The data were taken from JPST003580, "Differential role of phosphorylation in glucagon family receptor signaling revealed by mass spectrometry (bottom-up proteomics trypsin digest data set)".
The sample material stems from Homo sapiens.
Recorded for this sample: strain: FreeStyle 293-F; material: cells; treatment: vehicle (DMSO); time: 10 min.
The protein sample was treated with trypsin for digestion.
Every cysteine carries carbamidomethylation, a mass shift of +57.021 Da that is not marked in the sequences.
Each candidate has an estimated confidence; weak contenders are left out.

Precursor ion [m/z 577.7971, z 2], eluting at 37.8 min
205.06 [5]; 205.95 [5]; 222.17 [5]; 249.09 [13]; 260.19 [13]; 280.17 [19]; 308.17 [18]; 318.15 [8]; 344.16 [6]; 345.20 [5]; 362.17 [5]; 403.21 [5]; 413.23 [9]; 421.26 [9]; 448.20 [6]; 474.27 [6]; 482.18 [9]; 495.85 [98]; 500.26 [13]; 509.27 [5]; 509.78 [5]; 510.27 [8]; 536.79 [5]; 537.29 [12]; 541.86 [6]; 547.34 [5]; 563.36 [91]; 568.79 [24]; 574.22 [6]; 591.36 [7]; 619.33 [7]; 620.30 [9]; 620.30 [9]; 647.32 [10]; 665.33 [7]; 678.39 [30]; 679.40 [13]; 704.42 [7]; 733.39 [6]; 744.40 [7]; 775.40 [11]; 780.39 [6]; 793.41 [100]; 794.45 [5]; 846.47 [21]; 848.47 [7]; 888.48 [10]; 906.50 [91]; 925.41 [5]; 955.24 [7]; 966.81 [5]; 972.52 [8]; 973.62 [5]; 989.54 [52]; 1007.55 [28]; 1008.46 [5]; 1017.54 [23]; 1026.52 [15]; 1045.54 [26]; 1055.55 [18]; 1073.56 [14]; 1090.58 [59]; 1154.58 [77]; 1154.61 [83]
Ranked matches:
#1 M[Oxidation]TLDDFRIK - 99%
Formula: C50H83N13O16S
Calculated mass: 1153.5801 Da
Cleavages seen: 7 of 8
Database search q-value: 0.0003
Residues the ladder does not order: F6-R7
Peak annotations:
* 249.09 = b_2+
* 260.19 = y_2+
* 344.16 = b_3-H2O+
* 362.17 = b_3+
* 448.20 = b_7++
* 563.36 = y_4+
* 568.79 = precursor-H2O++
* 574.22 = b_5-H2O+
* 678.39 = y_5+
* 775.40 = y_6-H2O+
* 793.41 = y_6+
* 888.48 = y_7-H2O+
* 906.50 = y_7+
* 989.54 = y_8-H2O+
* 1007.55 = y_8+
* 1008.46 = b_8+
* 1154.58 = precursor+